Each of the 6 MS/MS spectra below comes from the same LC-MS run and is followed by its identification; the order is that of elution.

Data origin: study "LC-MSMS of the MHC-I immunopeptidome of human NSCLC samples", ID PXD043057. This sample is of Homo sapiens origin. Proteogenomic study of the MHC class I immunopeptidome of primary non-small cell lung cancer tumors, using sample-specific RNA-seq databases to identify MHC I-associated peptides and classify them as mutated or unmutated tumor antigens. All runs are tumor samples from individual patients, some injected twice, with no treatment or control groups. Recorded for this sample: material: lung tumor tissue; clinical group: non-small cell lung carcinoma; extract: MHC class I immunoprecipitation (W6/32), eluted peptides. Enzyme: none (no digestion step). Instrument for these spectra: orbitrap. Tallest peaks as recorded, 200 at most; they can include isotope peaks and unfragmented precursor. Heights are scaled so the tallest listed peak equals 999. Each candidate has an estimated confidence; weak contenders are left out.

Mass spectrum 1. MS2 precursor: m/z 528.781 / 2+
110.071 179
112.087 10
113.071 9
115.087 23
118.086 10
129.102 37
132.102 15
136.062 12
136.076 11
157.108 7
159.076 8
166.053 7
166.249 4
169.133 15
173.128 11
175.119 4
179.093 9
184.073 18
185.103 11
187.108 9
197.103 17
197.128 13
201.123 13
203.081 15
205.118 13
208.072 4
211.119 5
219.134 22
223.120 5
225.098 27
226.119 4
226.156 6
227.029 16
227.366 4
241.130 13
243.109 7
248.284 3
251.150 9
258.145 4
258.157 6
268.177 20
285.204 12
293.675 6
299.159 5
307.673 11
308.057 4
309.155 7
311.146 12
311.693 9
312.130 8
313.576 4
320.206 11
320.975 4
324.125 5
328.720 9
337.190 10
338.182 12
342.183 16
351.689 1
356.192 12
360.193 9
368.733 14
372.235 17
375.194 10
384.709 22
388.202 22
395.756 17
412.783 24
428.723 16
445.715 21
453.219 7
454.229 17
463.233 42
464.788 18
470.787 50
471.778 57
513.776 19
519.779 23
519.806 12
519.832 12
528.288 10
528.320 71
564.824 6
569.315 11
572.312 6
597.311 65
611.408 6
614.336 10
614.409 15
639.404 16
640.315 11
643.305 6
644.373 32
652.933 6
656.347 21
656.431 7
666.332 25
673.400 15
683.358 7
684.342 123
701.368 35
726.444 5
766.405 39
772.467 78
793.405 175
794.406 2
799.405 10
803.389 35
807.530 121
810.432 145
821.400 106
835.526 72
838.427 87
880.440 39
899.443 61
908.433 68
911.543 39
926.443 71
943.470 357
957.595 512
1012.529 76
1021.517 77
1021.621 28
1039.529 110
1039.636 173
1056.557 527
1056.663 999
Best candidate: TRRAESHSL (confidence 0.99)
Formula: C42H73N17O15 | Monoisotopic mass: 1055.5472 Da | Cleavages seen: 6 of 8 | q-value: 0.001 | Precursor neutral mass: 1055.547 Da
Marked peaks:
110.071  immonium H
112.087  immonium R-NH3
132.102  y(1)
201.123  y(2)-H2O
219.134  y(2)
241.130  b(2)-NH3
258.157  b(2)
299.159  b(5)-NH3^2+
307.673  b(5)^2+
338.182  y(3)-H2O
342.183  b(6)-H2O^2+
356.192  y(3)
454.229  b(8)-H2O^2+
463.233  b(8)^2+
519.779  precursor-H2O^2+
597.311  b(5)-NH3
614.336  b(5)
643.305  y(6)
683.358  b(6)-H2O
684.342  b(6)-NH3
701.368  b(6)
799.405  y(7)
810.432  a(7)
821.400  b(7)-NH3
838.427  b(7)
908.433  b(8)-NH3
1056.557  precursor

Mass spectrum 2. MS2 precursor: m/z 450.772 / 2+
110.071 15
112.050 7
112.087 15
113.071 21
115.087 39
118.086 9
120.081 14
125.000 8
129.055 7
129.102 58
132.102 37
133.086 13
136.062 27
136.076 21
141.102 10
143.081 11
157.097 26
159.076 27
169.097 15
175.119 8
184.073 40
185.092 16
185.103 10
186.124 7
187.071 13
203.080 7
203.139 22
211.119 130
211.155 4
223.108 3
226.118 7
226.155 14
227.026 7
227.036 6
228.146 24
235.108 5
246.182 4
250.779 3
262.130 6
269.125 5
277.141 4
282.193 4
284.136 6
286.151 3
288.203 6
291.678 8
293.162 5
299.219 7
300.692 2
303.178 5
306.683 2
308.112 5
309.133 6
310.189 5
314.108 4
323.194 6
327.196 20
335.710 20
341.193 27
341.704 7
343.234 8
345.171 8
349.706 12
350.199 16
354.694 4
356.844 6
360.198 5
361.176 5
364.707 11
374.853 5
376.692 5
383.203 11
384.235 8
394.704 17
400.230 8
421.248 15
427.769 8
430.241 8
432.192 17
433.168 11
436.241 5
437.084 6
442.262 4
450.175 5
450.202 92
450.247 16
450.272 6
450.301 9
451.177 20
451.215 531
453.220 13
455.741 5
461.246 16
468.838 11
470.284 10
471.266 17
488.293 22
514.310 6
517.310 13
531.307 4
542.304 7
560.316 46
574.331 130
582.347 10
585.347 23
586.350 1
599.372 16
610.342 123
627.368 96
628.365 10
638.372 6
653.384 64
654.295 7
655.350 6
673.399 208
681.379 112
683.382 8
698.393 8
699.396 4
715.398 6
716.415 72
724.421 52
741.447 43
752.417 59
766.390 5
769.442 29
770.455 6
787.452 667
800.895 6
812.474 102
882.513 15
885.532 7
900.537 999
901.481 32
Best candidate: ARVGSRAAL (confidence 0.99)
Formula: C37H69N15O11 | Monoisotopic mass: 899.5301 Da | Cleavages seen: 7 of 8 | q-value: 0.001 | Precursor neutral mass: 899.529 Da
Marked peaks:
112.087  immonium R-NH3
132.102  y(1)
203.139  y(2)
211.119  b(2)-NH3
228.146  b(2)
299.219  a(3)
310.189  b(3)-NH3
341.193  b(7)-NH3^2+
349.706  b(7)^2+
384.235  b(4)
400.230  int(RVGS)
442.262  precursor-NH3^2+
471.266  b(5)
517.310  y(5)
574.331  y(6)
599.372  a(6)
610.342  b(6)-NH3
627.368  b(6)
673.399  y(7)
681.379  b(7)-NH3
741.447  a(8)
752.417  b(8)-NH3
769.442  b(8)
812.474  y(8)-NH3
900.537  precursor

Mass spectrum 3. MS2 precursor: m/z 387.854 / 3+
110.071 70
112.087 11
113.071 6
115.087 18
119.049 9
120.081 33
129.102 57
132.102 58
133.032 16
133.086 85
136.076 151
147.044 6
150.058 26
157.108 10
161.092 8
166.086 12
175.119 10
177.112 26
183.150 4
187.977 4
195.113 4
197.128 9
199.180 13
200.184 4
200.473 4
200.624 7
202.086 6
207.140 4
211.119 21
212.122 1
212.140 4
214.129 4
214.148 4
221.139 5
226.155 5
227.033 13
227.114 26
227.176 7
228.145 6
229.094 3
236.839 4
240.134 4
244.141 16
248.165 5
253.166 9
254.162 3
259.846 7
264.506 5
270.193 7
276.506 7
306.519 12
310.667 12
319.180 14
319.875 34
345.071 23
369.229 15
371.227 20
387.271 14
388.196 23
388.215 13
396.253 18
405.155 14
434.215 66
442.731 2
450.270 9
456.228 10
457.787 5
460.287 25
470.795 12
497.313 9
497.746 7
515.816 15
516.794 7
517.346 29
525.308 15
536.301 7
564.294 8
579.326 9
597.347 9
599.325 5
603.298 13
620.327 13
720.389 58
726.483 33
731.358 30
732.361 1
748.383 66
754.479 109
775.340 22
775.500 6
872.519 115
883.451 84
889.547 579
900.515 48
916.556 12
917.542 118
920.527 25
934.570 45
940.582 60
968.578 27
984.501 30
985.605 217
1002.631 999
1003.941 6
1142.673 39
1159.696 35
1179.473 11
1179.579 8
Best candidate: SRRYGQYTM (confidence 0.90)
Formula: C49H76N16O15S | Monoisotopic mass: 1160.5397 Da | Cleavages seen: 6 of 8 | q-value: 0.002 | Precursor neutral mass: 1160.540 Da
Marked peaks:
112.087  immonium R-NH3
136.076  immonium Y
150.058  y(1)
200.624  b(3)^2+
227.114  b(2)-NH3
244.141  b(2)
310.667  b(5)^2+
456.228  b(7)^2+
497.746  b(8)-H2O^2+
603.298  b(5)-NH3
620.327  b(5)
720.389  a(6)
731.358  b(6)-NH3
732.361  b(6)-NH3 M+1
748.383  b(6)

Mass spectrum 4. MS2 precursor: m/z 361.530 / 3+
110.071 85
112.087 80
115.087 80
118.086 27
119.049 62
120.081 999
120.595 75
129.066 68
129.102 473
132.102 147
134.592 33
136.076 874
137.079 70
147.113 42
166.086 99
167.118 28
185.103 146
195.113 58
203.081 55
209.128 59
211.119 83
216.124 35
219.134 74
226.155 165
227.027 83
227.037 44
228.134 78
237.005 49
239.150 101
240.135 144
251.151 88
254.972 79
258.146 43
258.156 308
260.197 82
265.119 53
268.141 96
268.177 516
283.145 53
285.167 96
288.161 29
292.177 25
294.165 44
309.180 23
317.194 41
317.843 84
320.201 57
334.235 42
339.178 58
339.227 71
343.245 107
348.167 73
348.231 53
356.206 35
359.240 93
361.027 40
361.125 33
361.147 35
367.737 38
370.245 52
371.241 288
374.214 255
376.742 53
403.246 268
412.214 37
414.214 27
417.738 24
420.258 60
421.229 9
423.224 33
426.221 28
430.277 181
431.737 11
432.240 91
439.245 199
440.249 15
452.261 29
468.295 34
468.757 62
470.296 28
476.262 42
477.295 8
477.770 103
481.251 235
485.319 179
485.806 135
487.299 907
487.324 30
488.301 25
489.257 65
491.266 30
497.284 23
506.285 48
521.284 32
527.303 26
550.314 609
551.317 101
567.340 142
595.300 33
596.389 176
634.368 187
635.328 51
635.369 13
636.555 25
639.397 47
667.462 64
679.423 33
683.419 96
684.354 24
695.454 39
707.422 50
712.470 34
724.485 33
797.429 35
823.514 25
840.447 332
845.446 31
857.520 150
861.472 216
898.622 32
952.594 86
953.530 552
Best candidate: QRFGKQATF (confidence 0.85)
Formula: C49H75N15O13 | Monoisotopic mass: 1081.5669 Da | Cleavages seen: 6 of 8 | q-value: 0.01 | Precursor neutral mass: 1081.568 Da
Marked peaks:
112.087  immonium R-NH3
120.081  immonium F
166.086  y(1)
268.141  b(2)-NH3
285.167  b(2)
309.180  b(5)^2+
432.240  b(3)
468.757  y(8)-H2O^2+
477.770  y(8)^2+
489.257  b(4)
Probably mixed in: TRIPKVQKL, 3+, precursor 361.57. Ions: y(1) 132.102, b(2) 258.156, y(2) 260.197, b(3) 371.241, b(4) 468.295, y(4) 487.324, b(5) 596.389, b(6) 695.454, y(6) 712.470, b(7) 823.514

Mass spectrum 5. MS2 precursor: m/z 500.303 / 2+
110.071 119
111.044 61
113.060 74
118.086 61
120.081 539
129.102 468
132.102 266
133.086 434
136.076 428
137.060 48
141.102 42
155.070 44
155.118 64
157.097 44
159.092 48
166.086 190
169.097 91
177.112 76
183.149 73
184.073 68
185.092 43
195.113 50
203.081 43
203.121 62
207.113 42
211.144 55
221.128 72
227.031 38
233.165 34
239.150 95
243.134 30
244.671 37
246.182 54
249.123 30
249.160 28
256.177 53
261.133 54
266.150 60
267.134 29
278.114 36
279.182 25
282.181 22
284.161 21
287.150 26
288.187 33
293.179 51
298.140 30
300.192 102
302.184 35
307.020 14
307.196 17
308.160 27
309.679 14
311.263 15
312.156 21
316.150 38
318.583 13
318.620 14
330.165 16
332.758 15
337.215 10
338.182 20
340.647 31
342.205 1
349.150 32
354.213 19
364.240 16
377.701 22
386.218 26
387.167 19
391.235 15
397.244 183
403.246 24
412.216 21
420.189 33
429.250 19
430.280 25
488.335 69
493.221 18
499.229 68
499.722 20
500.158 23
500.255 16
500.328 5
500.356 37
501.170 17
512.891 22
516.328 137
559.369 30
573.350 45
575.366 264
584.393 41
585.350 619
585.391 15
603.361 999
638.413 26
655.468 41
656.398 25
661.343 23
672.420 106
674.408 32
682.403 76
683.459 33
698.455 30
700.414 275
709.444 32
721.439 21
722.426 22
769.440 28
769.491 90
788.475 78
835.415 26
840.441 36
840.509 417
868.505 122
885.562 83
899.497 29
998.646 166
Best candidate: VRFLSPPAL (confidence 0.99)
Formula: C48H78N12O11 | Monoisotopic mass: 998.5913 Da | Cleavages seen: 6 of 8 | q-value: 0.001 | Precursor neutral mass: 998.591 Da
Marked peaks:
120.081  immonium F
132.102  y(1)
239.150  b(2)-NH3
256.177  b(2)
266.150  int(PPA)
282.181  y(3)-H2O
293.179  b(5)-H2O^2+
300.192  y(3)
302.184  b(5)^2+
386.218  b(3)-NH3
397.244  y(4)
403.246  b(3)
488.335  a(4)
516.328  b(4)
575.366  a(5)
585.350  b(5)-H2O
603.361  b(5)
672.420  a(6)
682.403  b(6)-H2O
700.414  b(6)
840.509  a(8)
868.505  b(8)

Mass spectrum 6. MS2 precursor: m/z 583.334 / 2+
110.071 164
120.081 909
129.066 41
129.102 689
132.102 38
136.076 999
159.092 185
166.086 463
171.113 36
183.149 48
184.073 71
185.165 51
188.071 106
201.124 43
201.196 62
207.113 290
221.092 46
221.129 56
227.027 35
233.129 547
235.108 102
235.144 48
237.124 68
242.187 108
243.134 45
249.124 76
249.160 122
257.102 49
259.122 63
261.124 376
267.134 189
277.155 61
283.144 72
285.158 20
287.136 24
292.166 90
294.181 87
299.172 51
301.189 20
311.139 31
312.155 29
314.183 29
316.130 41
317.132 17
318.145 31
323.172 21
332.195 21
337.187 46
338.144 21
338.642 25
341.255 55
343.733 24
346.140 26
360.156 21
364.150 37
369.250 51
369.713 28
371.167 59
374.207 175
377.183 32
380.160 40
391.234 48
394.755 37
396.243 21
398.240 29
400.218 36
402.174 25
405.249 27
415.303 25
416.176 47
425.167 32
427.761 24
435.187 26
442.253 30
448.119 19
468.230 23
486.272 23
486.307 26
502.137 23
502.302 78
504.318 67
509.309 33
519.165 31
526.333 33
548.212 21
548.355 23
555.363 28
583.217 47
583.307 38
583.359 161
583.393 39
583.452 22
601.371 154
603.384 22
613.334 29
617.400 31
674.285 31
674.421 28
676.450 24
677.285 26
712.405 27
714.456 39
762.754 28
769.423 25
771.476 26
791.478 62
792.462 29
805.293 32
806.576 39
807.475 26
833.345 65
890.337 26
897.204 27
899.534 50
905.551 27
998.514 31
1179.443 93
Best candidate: PYLKVLGQTF (confidence 0.99)
Formula: C57H88N12O14 | Monoisotopic mass: 1164.6543 Da | Cleavages seen: 8 of 9 | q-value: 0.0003 | Precursor neutral mass: 1164.653 Da
Marked peaks:
120.081  immonium F
136.076  immonium Y
166.086  y(1)
171.113  int(LG)
233.129  a(2)
242.187  int(LK)
249.124  y(2)-H2O
249.160  int(YL-CO)
261.124  b(2)
267.134  y(2)
277.155  int(YL)
287.136  int(GQT)
299.172  int(LGQ)
301.189  b(5)^2+
341.255  int(LKV)
374.207  b(3)
377.183  y(3)-H2O
398.240  int(VLGQ)
400.218  int(LGQT)
405.249  int(YLK)
435.187  y(4)-NH3
502.302  b(4)
504.318  int(YLKV)
601.371  b(5)
714.456  b(6)
771.476  b(7)
792.462  y(7)
899.534  b(8)
905.551  y(8)